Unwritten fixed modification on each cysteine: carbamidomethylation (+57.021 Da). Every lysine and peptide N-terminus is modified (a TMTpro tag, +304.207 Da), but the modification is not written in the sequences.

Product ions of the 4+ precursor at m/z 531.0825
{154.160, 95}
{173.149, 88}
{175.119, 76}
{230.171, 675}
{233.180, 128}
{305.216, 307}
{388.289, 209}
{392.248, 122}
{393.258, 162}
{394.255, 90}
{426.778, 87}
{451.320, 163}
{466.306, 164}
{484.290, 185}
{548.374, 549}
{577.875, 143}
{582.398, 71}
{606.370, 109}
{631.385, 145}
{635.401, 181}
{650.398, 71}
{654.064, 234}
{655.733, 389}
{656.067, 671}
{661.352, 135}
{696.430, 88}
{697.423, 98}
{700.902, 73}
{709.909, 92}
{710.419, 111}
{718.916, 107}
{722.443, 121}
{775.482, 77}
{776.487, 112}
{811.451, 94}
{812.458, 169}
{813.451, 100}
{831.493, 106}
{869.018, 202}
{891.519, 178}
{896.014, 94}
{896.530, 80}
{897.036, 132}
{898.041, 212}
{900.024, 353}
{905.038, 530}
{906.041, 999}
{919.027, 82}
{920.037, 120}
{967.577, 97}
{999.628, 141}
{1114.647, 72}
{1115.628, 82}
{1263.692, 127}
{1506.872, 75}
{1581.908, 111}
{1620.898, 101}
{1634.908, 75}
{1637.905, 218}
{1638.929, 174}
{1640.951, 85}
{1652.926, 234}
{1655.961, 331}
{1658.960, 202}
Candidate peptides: {"KDDKSSPK": "90%"}
Modified residues: only the fixed ones | Chemical formula: C69[13C]28H165N15[15N]8O27 | Precursor mass error: +2.9 ppm | Matched intensity: 16% | Source protein: Sodium/potassium-transporting ATPase subunit alpha-3 (Atp1a3, Q6PIC6) | Residues: 5-12 | Protein's organism: Mus musculus
Identified fragments: y1 +K = 451.320; y2 +P = 548.374; y3 +S = 635.401; y4 +S = 722.443; y5++ +K = 577.875; b2++ +KD = 426.778; b3 +D = 967.577; b3++ = 484.290; cleaved tag = 305.216

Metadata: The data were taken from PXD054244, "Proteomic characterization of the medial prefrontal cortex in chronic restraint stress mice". Species: Mus musculus. The sample: material: medial prefrontal cortex. The enzyme used for digestion was trypsin. The instrument in this experiment was Orbitrap Fusion Lumos.